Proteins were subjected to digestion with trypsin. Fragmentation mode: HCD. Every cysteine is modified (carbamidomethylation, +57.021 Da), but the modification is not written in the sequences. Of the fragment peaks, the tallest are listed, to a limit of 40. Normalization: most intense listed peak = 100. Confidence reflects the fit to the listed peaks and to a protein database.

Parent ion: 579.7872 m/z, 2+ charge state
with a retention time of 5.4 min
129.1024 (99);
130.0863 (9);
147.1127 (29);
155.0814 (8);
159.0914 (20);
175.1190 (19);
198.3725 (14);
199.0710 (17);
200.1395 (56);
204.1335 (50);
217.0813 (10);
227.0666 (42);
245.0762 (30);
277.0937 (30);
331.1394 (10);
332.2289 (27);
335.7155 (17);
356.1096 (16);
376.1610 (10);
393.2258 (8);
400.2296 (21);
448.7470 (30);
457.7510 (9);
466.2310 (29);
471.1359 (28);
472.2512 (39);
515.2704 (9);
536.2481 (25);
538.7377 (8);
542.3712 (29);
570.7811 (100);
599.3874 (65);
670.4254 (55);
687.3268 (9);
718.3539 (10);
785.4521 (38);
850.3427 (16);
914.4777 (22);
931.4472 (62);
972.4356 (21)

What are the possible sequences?
EDEDAGPLKGK (confidence 99%)

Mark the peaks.
147.11 -> y1 | 204.13 -> y2 | 332.23 -> y3 | 542.37 -> y5 | 599.39 -> y6 | 670.43 -> y7 | 335.72 -> y7(2+) | 785.45 -> y8 | 393.23 -> y8(2+) | 457.75 -> y9(2+) | 515.27 -> y10(2+) | 245.08 -> b2 | 129.10 -> y1-H2O | 130.09 -> y1-NH3 | 448.75 -> y9-H2O(2+) | 227.07 -> b2-H2O | 356.11 -> b3-H2O | 471.14 -> b4-H2O | 217.08 -> a2 | 570.78 -> p-H2O(2+) | 155.08 -> internal GP